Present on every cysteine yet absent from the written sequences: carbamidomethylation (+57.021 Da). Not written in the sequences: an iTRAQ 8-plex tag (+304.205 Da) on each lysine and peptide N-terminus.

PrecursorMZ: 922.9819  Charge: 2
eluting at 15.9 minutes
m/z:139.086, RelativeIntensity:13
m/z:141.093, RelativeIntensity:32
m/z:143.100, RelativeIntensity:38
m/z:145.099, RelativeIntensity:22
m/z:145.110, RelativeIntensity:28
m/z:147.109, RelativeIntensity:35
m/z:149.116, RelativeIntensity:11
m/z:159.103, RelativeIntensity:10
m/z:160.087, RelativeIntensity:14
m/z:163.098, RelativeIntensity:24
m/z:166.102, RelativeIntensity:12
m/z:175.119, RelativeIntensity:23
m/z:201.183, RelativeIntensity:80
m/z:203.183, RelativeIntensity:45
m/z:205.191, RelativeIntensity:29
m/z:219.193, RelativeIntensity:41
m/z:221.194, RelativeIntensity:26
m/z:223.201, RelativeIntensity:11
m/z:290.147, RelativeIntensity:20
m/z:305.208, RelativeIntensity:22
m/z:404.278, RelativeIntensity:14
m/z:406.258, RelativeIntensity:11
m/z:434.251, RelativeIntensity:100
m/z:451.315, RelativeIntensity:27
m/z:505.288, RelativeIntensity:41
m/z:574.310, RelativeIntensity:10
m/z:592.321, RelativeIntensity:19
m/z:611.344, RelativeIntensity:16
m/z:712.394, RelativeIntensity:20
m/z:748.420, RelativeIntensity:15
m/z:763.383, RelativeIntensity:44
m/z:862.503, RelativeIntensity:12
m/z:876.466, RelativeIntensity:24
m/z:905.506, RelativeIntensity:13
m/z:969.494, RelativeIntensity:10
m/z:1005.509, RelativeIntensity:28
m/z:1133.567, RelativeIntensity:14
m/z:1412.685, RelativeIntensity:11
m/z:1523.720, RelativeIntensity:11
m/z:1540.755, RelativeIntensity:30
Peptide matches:
1. EASGNLEQTCK (0.99)
Mods: only the fixed ones
Molecular formula: C62[13C]14H129N21[15N]2O27S
Monoisotopic mass: 1843.9559 Da
Precursor error: -3.6 ppm
Matched intensity: 38%
Bond coverage: 9 of 10
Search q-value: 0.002
Organism: Microcystis aeruginosa
Observed mass: 1843.949 Da
Order taken from the database: G4-N5
Fragment ions:
* 305.208 = whole tag
* 406.258 = a1
* 434.251 = b1
* 451.315 = y1
* 505.288 = b2
* 574.310 = b3-18
* 592.321 = b3
* 611.344 = y2
* 712.394 = y3
* 763.383 = b5
* 876.466 = b6
* 969.494 = y5
* 1005.509 = b7
* 1133.567 = b8

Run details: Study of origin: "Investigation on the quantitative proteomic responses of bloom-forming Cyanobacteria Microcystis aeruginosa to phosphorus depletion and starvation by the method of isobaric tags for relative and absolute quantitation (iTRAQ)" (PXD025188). Sample from Microcystis aeruginosa. Sample details: strain: FACHB-905; material: cells; medium: BG-11 with varied phosphorus; time: 7 days; mixed conditions: phosphorus 5.4 mg/L (2 replicates), 0.054 mg/L (3 replicates), 0 mg/L (3 replicates); fraction: SCX fraction 8. The peptides result from digestion with trypsin. Tandem mass spectra were obtained on Q Exactive HF by means of HCD fragmentation.